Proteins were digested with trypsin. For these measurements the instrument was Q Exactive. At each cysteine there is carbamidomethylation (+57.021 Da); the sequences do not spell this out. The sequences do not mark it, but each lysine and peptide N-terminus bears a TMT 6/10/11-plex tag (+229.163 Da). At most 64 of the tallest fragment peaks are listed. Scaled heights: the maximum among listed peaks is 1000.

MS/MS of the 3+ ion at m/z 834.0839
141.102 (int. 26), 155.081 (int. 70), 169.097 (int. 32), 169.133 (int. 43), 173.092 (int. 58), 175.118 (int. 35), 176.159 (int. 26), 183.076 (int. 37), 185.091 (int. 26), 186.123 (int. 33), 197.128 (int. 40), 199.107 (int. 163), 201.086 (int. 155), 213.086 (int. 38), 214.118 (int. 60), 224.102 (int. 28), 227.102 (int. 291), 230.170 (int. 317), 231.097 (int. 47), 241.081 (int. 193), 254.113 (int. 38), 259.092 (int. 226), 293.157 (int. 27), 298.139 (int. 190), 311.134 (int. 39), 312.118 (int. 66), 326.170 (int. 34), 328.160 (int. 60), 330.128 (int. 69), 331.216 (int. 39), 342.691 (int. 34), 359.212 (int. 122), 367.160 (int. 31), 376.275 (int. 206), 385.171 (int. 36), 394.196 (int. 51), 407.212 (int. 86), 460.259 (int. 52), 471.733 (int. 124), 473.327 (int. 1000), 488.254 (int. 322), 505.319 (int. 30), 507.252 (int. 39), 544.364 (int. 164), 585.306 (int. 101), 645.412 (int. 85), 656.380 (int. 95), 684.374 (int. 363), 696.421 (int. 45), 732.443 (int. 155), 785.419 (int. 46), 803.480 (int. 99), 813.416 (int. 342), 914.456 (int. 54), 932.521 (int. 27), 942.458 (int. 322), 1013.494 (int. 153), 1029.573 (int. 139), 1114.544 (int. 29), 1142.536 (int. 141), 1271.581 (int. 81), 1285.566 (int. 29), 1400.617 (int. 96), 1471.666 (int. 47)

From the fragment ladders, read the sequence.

Precursor neutral mass is 2499.230 Da (m/z 834.0839, charge state 3+).

y series (read from the C-terminus; start 19.018, water plus a proton):
y1 376.275: +357.257 = K(+229.16)
y2 473.327: +97.052 = P
y3 544.364: +71.037 = A
y4 645.412: +101.048 = T
y5 732.443: +87.031 = S
y6 803.480: +71.037 = A
y7 932.521: +129.041 = E
y8 1029.573: +97.052 = P
How far from the last y ion to MH+? 1470.66 = unidentified residues

The b series is read from the N-terminus and starts from a proton (1.007):
b1 359.212: +358.205 = E with the terminal +229.16
b2 488.254: +129.042 = E
b3 585.306: +97.052 = P
b4 684.374: +99.068 = V
b5 813.416: +129.042 = E
b6 942.458: +129.042 = E
b7 1013.494: +71.036 = A
b8 1142.536: +129.042 = E
b9 1271.581: +129.045 = E
b10 1400.617: +129.036 = E
b11 1471.666: +71.049 = A

It matches EEPVEEAEEEAPEASTAPK, which is 2499.227 Da by calculation.

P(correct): 99%
Fragment ions: 141.102 -> AP-CO internal | 155.081 -> TA-H2O internal | 169.097 -> AP internal | 169.133 -> PV-CO internal | 173.092 -> TA internal | 183.076 -> EA-H2O internal | 197.128 -> PV internal | 199.107 -> EP-CO internal | 201.086 -> EA internal | 227.102 -> EP internal | 230.170 -> whole tag | 231.097 -> EE-CO internal | 241.081 -> EE-H2O internal | 259.092 -> EE internal | 298.139 -> EAP internal | 312.118 -> EEA-H2O internal | 326.170 -> EPV internal | 330.128 -> EEA internal | 331.216 -> a1 | 359.212 -> b1 | 376.275 -> y1 | 385.171 -> PEAS internal | 460.259 -> a2 | 473.327 -> y2 | 488.254 -> b2 | 544.364 -> y3 | 585.306 -> b3 | 645.412 -> y4 | 656.380 -> a4 | 684.374 -> b4 | 732.443 -> y5 | 785.419 -> a5 | 803.480 -> y6 | 813.416 -> b5 | 932.521 -> y7 | 942.458 -> b6 | 1013.494 -> b7 | 1029.573 -> y8 | 1114.544 -> a8 | 1142.536 -> b8 | 1271.581 -> b9 | 1400.617 -> b10 | 1471.666 -> b11